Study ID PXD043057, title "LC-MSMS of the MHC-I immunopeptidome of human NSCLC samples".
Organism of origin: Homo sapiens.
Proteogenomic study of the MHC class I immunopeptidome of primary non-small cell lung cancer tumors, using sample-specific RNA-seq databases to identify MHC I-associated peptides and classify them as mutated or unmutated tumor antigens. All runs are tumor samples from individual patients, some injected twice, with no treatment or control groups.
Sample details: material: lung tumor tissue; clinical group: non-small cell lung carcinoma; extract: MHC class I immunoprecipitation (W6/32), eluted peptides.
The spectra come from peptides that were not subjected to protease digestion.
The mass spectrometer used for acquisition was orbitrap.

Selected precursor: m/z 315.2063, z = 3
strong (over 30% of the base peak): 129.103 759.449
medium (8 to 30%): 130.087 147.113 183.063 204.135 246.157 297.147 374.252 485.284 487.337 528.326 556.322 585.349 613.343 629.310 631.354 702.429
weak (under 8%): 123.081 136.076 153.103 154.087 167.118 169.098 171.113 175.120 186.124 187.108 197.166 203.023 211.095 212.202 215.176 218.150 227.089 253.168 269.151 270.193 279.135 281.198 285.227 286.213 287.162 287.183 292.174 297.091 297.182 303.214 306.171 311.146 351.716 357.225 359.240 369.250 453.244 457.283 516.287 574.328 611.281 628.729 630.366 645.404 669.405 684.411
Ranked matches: {"KLGGTLARK": "99%"}
Modified residues: none
Chemical formula: C41H78N14O11
Theoretical neutral mass: 942.5974 Da
Cleavages seen: 6 of 8
Protein match: Beta-parvin (PARVB, Q9HBI1)
Taxon: Homo sapiens
Precursor neutral mass: 942.597 Da
Assigned peaks:
y1	147.113
y2	303.214
y3	374.252
y4	487.337
y6	645.404
y7	702.429
y7²⁺	351.716
b5	457.283
y1-H2O	129.103
y1-NH3	130.087
y3-NH3	357.225
y7-H2O	684.411
b3-H2O	281.198